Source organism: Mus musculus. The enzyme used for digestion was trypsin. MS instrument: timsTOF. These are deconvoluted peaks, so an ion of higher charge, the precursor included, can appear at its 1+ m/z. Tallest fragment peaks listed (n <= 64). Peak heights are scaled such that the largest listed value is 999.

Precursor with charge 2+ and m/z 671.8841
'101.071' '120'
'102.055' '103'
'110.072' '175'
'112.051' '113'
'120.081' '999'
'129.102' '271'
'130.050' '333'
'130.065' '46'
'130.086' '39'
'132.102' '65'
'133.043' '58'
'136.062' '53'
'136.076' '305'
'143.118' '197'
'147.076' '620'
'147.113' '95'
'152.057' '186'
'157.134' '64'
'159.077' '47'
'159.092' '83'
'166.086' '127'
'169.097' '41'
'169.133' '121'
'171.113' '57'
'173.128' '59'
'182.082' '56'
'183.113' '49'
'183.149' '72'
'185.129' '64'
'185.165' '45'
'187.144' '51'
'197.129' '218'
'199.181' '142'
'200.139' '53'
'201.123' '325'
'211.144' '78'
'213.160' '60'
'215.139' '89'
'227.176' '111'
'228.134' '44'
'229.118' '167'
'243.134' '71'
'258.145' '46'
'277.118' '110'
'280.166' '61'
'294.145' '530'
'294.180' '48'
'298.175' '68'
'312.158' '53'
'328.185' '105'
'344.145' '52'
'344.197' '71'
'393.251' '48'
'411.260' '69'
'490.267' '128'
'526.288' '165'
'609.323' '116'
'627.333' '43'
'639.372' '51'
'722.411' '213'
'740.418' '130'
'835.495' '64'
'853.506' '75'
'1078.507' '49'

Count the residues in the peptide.
It has 12 residues.

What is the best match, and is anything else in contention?
IPVTLDTIPVFQ
How sure: very strong

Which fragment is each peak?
{"120.08": "imm F", "147.08": "y1+", "294.15": "y2+", "130.05": "y1-NH3+", "201.12": "int(VT)", "197.13": "int(PV)", "722.41": "b7-H2O+", "229.12": "int(LD)", "526.29": "int(PVTLD)", "740.42": "b7+", "490.27": "y4+", "169.13": "int(PV-CO)", "101.07": "imm Q", "277.12": "y2-NH3+", "215.14": "int(TL)", "211.14": "b2+", "853.51": "b8+", "183.15": "a2+", "344.20": "int(PVF)", "411.26": "b4+", "298.18": "int(PVT)", "835.50": "b8-H2O+", "280.17": "int(PVT-H2O)", "173.13": "int(VT-CO)", "639.37": "b6+", "187.14": "int(TL-CO)", "183.11": "int(VT-H2O)", "393.25": "b4-H2O+", "627.33": "int(PVTLDT)"}

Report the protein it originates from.
Neutral alpha-glucosidase C (Ganc, Q8BVW0), residues 746 to 757.